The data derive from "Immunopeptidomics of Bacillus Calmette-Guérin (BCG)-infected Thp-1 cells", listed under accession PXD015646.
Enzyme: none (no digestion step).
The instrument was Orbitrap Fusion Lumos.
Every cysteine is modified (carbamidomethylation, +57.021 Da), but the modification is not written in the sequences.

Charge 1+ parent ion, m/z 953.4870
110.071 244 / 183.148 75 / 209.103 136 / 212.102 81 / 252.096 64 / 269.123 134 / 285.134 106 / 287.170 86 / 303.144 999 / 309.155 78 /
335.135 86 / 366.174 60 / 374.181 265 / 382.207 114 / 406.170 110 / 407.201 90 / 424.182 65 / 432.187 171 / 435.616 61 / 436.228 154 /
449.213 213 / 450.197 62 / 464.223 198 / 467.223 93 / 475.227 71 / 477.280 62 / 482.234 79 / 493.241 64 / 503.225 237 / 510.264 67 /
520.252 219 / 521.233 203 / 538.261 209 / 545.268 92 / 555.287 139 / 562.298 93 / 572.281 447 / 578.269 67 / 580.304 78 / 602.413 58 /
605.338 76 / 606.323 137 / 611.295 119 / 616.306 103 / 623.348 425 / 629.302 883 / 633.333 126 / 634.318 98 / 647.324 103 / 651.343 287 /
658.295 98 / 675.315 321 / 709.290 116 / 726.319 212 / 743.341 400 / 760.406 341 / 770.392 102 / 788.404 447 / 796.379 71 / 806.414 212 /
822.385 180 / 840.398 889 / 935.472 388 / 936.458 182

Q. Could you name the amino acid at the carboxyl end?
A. Phenylalanine [F].

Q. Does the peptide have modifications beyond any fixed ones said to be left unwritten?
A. None.

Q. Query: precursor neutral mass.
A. Subtract 1.00728 from the m/z and multiply the result by 1: 952.480 Da.

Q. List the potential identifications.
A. LPNGPTAHF (prob. 0.99)

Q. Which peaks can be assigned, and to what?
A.
110.071	Imm-H
183.148	a2
209.103	internal AH
212.102	internal PN
269.123	internal PNG
285.134	y2-18
303.144	y2
366.174	internal PNGP
374.181	y3
382.207	b4
407.201	internal PTAH
467.223	internal PNGPT
475.227	y4
538.261	internal PNGPTA
562.298	b6-18
572.281	y5
580.304	b6
611.295	y6-18
623.348	a7
629.302	y6
633.333	b7-18
634.318	b7-17
651.343	b7
726.319	y7-17
743.341	y7
760.406	a8
770.392	b8-18
788.404	b8
822.385	y8-18
840.398	y8
935.472	prec-18
936.458	prec-17

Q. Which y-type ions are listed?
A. y2, y3, y4, y5, y6, y7 and y8.

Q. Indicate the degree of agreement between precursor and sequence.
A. Referenced to the computed m/z of 953.4839, the error is +3.2 ppm.